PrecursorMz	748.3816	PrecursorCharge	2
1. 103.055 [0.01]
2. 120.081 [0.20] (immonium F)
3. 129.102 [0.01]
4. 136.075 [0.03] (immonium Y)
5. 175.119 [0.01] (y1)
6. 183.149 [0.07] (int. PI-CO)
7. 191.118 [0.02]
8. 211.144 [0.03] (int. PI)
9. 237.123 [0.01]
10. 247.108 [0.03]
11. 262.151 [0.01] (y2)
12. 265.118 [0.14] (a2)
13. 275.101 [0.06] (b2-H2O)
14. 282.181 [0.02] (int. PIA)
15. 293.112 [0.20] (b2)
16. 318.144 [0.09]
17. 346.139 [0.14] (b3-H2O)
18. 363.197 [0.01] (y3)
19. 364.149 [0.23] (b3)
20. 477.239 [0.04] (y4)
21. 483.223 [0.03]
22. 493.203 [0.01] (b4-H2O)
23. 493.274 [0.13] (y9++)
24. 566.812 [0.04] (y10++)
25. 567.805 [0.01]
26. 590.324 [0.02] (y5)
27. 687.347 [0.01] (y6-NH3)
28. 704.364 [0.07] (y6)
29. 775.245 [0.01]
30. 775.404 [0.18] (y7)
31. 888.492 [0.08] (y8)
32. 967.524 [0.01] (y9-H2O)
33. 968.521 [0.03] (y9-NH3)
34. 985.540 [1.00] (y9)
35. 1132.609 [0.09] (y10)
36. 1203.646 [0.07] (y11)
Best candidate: EYAFPIANINTSR [confident]
Molecular formula: C67H102N18O21
Calculated monoisotopic mass: 1494.7467 Da
Error: +1.3 ppm
Protein's organism: Bacillus atrophaeus
Observed mass: 1494.749 Da
Residues whose order the peaks leave open: E1-Y2

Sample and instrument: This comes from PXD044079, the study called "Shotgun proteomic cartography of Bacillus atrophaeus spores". The specimen is from Bacillus atrophaeus ATCC 9372. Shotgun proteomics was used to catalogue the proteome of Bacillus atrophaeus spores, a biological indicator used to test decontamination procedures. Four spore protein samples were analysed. Sample details: strain: ATCC 9372; material: spores; extract: SDS-PAGE single band, trypsin digest. Digestion of the proteins employed trypsin. Data were collected on Q Exactive HF.